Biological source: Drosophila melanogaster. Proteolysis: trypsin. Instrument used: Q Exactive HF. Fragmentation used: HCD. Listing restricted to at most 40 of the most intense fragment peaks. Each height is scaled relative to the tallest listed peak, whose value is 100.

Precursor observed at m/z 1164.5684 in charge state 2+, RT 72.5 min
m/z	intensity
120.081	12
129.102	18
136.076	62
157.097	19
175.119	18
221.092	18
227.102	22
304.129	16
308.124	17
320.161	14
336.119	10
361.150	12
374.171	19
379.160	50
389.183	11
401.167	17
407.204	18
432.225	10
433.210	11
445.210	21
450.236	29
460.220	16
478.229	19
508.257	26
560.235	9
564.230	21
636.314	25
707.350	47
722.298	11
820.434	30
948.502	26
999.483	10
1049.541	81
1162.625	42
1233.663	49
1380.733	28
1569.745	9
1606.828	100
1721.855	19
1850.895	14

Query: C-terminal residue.
The residue is arginine (R).

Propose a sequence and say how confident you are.
ASYGVEDPEFAITQLAQTTMR
How sure: very high
Runners-up: none

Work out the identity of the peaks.
120.081: immonium F, 129.102: int. GV-28, 136.076: immonium Y, 157.097: int. GV, 175.119: y1, 221.092: int. YG, 227.102: int. PE, 304.129: b3-18, 308.124: int. SYG, 320.161: int. YGV, 361.150: b4-18, 374.171: int. PEF, 379.160: b4, 401.167: int. GVED, 407.204: y3, 445.210: int. PEFA, 450.236: a5, 460.220: b5-18, 478.229: b5, 508.257: y4, 636.314: y5, 707.350: y6, 722.298: b7, 820.434: y7, 1049.541: y9, 1162.625: y10, 1233.663: y11, 1380.733: y12, 1606.828: y14, 1721.855: y15, 1850.895: y16